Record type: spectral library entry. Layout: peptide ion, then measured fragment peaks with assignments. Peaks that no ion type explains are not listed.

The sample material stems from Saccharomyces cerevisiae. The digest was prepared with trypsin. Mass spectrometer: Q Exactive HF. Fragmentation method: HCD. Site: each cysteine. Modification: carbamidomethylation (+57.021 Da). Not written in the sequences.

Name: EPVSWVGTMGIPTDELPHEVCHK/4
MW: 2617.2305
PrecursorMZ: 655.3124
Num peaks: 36
102.055 21 a1
104.053 35 Imm-M
110.072 71 Imm-H
129.103 66 y1-18
130.087 18 y1-17
147.113 33 y1
159.092 21 Imm-W
199.108 21 a2
209.093 12 b2-18
258.143 13 int. VGT
284.167 21 y2
296.125 12 int. PTD-18
314.134 32 int. PTD
346.122 13 int. TDE
443.177 50 int. PTDE
444.197 20 y3
453.718 21 y7^2
487.898 50 y12^3
543.270 31 y4
556.262 32 int. PTDEL
581.267 14 b5-18
632.292 15 y10^2
672.308 17 y5
673.815 10 y11-18^2
680.341 10 b6-18
682.816 24 y11^2
722.338 17 y12-18^2
731.344 100 y12^2
809.369 15 y6
838.409 15 b8-18
856.419 11 b8
888.417 11 y7-18
906.427 91 y7
1019.504 13 y8
1026.461 12 b10-18
1044.490 17 b10
Probability: 99%

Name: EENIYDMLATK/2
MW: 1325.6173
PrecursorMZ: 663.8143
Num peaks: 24
102.055 29 a1
104.053 10 Imm-M
129.102 44 y1-18
130.086 18 y1-17
136.076 29 Imm-Y
147.113 53 y1
231.097 41 a2
241.082 60 b2-18
248.161 36 y2
259.092 31 b2
319.197 48 y3
355.125 100 b3-18
360.158 12 int. DML
373.135 28 b3
410.140 18 int. YDM
432.283 19 y4
468.211 15 b4-18
523.223 9 int. IYDM
563.322 30 y5
678.349 46 y6
823.404 8 y7-18
841.413 93 y7
954.495 14 y8
1068.537 13 y9
Probability: 99%

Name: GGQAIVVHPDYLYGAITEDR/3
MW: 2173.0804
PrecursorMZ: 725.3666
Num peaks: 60
101.071 77 Imm-Q
110.072 77 Imm-H
115.051 41 b2
129.066 11 int. GA
136.076 84 Imm-Y
157.133 8 int. AI-28
175.119 46 y1
185.129 14 int. AI
185.165 9 int. IV-28
186.088 15 int. GQ
193.097 4 int. YG-28
200.103 4 int. QA
209.140 11 int. VH-28
213.087 8 int. PD
213.160 12 int. IV
215.114 14 a3
221.092 12 int. YG
235.120 13 int. HP
237.135 24 int. VH
243.109 87 b3
273.119 4 y2-17
284.197 20 int. AIV
286.150 12 a4
290.146 23 y2
292.130 7 int. YGA
297.119 8 b4-17
314.146 54 b4
336.203 39 int. VVH
350.145 3 int. HPD
376.151 10 int. PDY
383.265 4 int. AIVV
399.234 5 a5
410.203 6 b5-17
419.187 9 y3
421.730 4 b9-17^2
427.230 11 b5
449.286 12 int. IVVH
489.237 5 int. PDYL
513.212 4 int. HPDY
520.235 56 y4
526.299 5 b6
633.320 38 y5
652.295 3 int. PDYLY
704.357 25 y6
706.844 8 y12^2
761.379 100 y7
766.364 30 y13-18^2
775.370 23 y13^2
824.900 6 y14^2
874.438 15 y15^2
924.443 65 y8
930.979 19 y16^2
966.501 19 y17^2
974.497 3 b10
1037.530 12 y9
1137.574 16 b11
1200.591 26 y10
1250.656 16 b12
1315.610 10 y11
1412.670 97 y12
Probability: 99%

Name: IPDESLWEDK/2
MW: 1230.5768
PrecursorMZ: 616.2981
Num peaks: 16
102.056 24 Imm-E
129.103 85 y1-18
130.086 40 y1-17
147.113 80 y1
159.092 100 Imm-W
183.150 48 a2
211.145 24 b2
262.141 26 y2
342.130 23 int. PDE
391.181 13 y3
559.754 90 y9^2
577.261 33 y4
777.377 25 y6
906.417 29 y7
1021.449 64 y8
1118.502 38 y9
Probability: 99%